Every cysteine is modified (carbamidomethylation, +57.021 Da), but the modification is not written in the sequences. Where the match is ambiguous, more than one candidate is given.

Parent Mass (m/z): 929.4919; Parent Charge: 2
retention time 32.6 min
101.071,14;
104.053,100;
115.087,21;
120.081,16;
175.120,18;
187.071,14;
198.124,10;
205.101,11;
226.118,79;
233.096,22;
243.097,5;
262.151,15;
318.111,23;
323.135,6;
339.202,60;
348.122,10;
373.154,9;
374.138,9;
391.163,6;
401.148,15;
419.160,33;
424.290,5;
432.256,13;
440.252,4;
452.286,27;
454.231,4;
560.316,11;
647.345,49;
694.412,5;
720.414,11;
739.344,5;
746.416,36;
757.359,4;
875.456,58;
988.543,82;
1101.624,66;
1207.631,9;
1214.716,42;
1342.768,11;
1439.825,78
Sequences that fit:
#1 ADMTPQLLLEVSQGLSR (almost certain)
Modified residues: none
Formula: C79H136N22O27S
Theoretical neutral mass: 1856.9666 Da
Error: +1.4 ppm
Backbone bonds with an ion: 14 of 16
Source protein: Talin rod domain-containing protein 1 (TLNRD1, Q9H1K6)
Location: 173-189
Measured neutral mass: 1856.969 Da
Ions assigned:
m/z 101.071: immonium Q
m/z 104.053: immonium M
m/z 175.120: y1
m/z 187.071: b2
m/z 198.124: int. PQ-CO
m/z 205.101: int. MT-CO
m/z 226.118: int. PQ
m/z 233.096: int. MT
m/z 262.151: y2
m/z 318.111: b3
m/z 339.202: int. PQL
m/z 348.122: int. DMT
m/z 391.163: a4
m/z 401.148: b4-H2O
m/z 419.160: b4
m/z 432.256: y4
m/z 440.252: int. TPQL
m/z 452.286: int. PQLL
m/z 560.316: y5
m/z 647.345: y6
m/z 694.412: int. PQLLLE
m/z 720.414: y13^2
m/z 739.344: b7-H2O
m/z 746.416: y7
m/z 757.359: b7
m/z 875.456: y8
m/z 988.543: y9
m/z 1101.624: y10
m/z 1214.716: y11
m/z 1342.768: y12
m/z 1439.825: y13

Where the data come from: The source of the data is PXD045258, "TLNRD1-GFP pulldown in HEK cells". Sample: Homo sapiens. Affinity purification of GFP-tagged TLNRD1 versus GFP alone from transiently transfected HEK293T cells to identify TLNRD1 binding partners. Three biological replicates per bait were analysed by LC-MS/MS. Conditions of this sample: strain: HEK293T; material: cell lysate; genotype: transient expression of GFP-TLNRD1; treatment: GFP-TLNRD1 bait; medium: DMEM with 10% fetal bovine serum; extract: GFP-Trap pulldown. Digestion enzyme: trypsin. How were the spectra acquired? On Orbitrap Fusion Lumos, using HCD.